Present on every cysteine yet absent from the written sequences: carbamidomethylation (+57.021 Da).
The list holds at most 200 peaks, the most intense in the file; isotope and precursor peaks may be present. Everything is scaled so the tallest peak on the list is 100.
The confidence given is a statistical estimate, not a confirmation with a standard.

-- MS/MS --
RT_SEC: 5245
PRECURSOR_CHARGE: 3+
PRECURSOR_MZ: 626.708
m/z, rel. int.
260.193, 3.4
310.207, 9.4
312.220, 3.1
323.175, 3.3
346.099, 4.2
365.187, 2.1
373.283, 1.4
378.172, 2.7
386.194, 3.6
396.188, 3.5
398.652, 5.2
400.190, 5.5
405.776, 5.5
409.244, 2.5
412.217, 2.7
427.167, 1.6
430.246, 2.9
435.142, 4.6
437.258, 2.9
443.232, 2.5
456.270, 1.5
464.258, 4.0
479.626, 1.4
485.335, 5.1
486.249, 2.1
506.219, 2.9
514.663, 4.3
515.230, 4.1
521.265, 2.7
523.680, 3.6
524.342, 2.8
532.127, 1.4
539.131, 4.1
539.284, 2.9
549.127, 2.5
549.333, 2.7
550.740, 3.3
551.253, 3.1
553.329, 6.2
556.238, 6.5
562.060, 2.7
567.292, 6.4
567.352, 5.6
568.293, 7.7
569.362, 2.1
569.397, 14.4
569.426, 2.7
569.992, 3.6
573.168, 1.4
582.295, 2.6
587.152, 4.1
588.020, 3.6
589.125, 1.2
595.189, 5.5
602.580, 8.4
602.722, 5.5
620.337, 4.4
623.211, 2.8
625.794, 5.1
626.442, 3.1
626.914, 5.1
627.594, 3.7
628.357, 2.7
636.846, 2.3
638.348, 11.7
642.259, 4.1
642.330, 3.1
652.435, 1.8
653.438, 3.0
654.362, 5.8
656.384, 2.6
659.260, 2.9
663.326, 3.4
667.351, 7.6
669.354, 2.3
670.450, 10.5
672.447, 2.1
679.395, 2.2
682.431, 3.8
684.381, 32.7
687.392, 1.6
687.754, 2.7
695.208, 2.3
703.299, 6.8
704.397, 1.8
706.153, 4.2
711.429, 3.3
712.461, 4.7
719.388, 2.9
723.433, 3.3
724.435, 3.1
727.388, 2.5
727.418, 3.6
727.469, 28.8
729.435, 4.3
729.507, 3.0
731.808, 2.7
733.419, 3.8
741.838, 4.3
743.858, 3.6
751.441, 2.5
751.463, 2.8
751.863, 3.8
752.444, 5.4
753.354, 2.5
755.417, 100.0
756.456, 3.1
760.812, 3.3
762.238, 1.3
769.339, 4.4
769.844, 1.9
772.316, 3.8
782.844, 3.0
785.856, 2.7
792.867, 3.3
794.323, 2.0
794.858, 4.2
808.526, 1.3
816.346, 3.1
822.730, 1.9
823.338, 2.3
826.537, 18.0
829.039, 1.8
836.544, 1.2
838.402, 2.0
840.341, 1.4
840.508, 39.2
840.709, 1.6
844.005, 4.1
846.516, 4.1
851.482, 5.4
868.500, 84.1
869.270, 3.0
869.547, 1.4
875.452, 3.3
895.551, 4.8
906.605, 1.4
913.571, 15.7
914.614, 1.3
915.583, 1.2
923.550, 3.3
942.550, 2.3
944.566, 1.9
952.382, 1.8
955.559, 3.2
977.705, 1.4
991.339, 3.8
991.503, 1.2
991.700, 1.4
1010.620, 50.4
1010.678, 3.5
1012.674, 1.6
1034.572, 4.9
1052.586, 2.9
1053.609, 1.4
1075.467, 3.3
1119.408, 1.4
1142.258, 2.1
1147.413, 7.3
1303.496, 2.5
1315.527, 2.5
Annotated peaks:
260.193	y2 +IK
373.283	y3 +I
569.397	y5 +PV
670.450	y6 +T
727.469	y7 +G
826.537	y8 +V
913.571	y9 +S
1010.620	y10 +P
456.270	b3 +RWL
684.381	b5 +LD
755.417	b6 +A
868.500	b7 +L
1052.586	b9 +PS
652.435	y6-H2O
808.526	y8-H2O
895.551	y9-H2O
667.351	b5-NH3
851.482	b7-NH3
1034.572	b9-H2O
656.384	a5
727.418	a6
840.508	a7
539.284	internal PSVGTP
Likeliest peptide: RWLLDALPSVGTPVIIK - 99%
Modifications: none

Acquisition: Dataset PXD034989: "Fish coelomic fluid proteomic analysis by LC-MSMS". Proteins were proteolysed with trypsin. The data come from timsTOF Pro.